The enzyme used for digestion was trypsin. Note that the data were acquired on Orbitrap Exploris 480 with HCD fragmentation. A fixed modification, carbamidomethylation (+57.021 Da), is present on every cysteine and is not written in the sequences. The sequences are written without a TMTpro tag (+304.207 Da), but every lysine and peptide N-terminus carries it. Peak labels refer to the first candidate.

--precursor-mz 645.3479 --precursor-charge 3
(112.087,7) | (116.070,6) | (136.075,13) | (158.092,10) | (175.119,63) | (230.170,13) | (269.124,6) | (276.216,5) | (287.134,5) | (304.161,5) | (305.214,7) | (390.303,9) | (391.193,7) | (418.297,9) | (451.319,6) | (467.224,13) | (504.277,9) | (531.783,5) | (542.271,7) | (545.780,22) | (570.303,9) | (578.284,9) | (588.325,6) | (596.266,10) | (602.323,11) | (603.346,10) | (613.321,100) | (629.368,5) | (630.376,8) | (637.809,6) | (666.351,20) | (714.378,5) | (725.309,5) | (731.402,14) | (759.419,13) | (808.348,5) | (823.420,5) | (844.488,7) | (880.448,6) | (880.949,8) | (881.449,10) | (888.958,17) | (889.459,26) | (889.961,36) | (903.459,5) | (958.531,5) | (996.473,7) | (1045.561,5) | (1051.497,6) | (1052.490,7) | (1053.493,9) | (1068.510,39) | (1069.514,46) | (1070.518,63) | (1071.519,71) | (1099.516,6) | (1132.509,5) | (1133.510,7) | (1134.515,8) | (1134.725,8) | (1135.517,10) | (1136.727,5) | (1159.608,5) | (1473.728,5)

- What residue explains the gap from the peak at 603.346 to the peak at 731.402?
  The two peaks differ by 128.056; this matches glutamine (Q), residue mass 128.059.

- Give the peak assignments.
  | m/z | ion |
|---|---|
| 175.119 | y1+ +R |
| 304.161 | y2+ +E |
| 391.193 | y3+ +S |
| 504.277 | y4+ +L |
| 603.346 | y5+ +V |
| 731.402 | y6+ +Q |
| 844.488 | y7+ +I |
| 958.531 | y8+ +N |
| 1045.561 | y9+ +S |
| 1159.608 | y10+ +N |
| 1473.728 | y13+ +ANE |
| 545.780 | b7++ |
| 602.323 | b8++ +I |
| 666.351 | b9++ +Q |
| 158.092 | y1-NH3+ |
| 287.134 | y2-NH3+ |
| 714.378 | y6-NH3+ |
| 629.368 | b3-NH3+ |
| 112.087 | Imm-R-NH3 |
| 305.214 | whole tag |

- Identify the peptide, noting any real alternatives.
  - RANENSNIQVLSER, 0.99

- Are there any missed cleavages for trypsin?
  Yes, 1: after R1.

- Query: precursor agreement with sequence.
  m/z calculated: 645.3507. Resulting error: -4.3 ppm.

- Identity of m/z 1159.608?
  The signal at m/z 1159.608 is annotated y10+: the last 10 residues (NSNIQVLSER), charge 1+.

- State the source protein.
  Pre-mRNA 3'-end-processing factor FIP1 (FIP1L1, Q6UN15), residues 331 to 344.